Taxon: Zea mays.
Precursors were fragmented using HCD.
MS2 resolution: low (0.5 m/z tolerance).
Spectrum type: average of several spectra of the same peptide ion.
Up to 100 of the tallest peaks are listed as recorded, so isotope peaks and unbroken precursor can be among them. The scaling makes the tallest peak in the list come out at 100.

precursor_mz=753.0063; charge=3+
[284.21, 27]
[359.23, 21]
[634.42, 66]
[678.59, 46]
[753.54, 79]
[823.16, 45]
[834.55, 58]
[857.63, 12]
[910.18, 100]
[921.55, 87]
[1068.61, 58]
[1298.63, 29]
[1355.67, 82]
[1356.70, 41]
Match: FYQSSFAAGDDFSSLTDDRK
Match confidence: 90%
Next best: nothing close
Modified residues: none | Chemical formula: C99H141N25O36 | Share of listed intensity explained: 83% | Bonds covered: 8 of 19 | Residues the ladder does not order: F1-Q3, F6-A8, S14-L15, T16-K20
What each peak is:
mz,ion
634.42,y5
678.59,y12^2+
823.16,y15^2+
834.55,y7
857.63,y16-H2O^2+
910.18,y17^2+
921.55,y8
1068.61,y9
1298.63,y11
1355.67,y12
1356.70,y12 13C